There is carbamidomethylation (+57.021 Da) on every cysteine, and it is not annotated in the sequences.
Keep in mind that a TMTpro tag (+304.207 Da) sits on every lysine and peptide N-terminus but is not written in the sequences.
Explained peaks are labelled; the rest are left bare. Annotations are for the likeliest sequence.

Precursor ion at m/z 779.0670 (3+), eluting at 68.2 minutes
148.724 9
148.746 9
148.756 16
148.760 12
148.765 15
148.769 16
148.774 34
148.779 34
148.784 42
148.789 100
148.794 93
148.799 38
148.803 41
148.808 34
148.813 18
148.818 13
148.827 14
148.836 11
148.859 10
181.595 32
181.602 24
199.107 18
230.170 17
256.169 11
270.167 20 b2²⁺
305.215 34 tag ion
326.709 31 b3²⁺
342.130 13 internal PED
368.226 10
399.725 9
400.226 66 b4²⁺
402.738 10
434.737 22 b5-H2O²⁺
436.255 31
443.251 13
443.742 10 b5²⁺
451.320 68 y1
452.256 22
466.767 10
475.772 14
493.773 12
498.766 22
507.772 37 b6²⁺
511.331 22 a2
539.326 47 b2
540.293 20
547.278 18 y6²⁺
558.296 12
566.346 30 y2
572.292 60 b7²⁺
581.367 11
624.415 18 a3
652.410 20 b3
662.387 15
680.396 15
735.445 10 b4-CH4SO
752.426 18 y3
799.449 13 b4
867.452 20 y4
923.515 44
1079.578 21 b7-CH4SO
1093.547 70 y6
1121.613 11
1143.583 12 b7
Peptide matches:
* PHLM(+15.99)SQEVPEDWDK | 99%
Modified residues: oxidation on M4
Calculated mass: 2334.1811 Da
Error: -0.8 ppm
Intensity explained: 42%
Bond coverage: 11 of 13
Protein match: Protein disulfide-isomerase (P4hb, P09103)
Protein positions: 355-368
Species: Mus musculus
Order not shown by the fragments: P1-H2, P9-E10

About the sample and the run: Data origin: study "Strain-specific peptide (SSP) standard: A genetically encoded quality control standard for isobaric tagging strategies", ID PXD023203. Sample origin: Mus musculus. The sample: material: liver; mixed channels: liver from 8 mouse strains (129S1/SvImJ, A/J, C57BL/6J, CAST/EiJ, NOD/ShiLtJ, NZO/HlLtJ, PWK/PhJ, WSB/EiJ). The proteins were cleaved with trypsin. Instrument: Orbitrap Eclipse; fragmentation: HCD.